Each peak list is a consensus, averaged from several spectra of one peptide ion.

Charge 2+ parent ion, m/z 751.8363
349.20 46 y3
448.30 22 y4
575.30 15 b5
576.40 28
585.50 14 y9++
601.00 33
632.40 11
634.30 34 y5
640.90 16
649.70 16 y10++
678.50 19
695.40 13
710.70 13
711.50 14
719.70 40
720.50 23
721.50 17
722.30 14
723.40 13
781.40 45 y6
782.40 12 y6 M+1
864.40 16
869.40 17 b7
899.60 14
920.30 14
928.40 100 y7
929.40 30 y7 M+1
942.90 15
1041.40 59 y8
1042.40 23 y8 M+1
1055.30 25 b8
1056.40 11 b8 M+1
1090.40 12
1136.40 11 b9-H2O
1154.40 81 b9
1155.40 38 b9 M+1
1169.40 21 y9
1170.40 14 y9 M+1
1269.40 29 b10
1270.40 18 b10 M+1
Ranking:
1) GFEQLM[+15.9949]M[+15.9949]WVDSK, probability 0.99
Modifications: oxidation on M6 and oxidation on M7
Elemental formula: C66H99N15O21S2
Theoretical neutral mass: 1501.6581 Da
Matched intensity: 68%
Backbone bonds with an ion: 9 of 11
Protein match: DNA gyrase inhibitor (sbmC, P33012)
Location: 29-40
Species: Escherichia coli
Residues whose order the peaks leave open: G1-F2, S11-K12

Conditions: Taxonomy: Escherichia coli. Fragmentation method: CID. Fragments were measured at unit resolution, so match them within 0.5 m/z.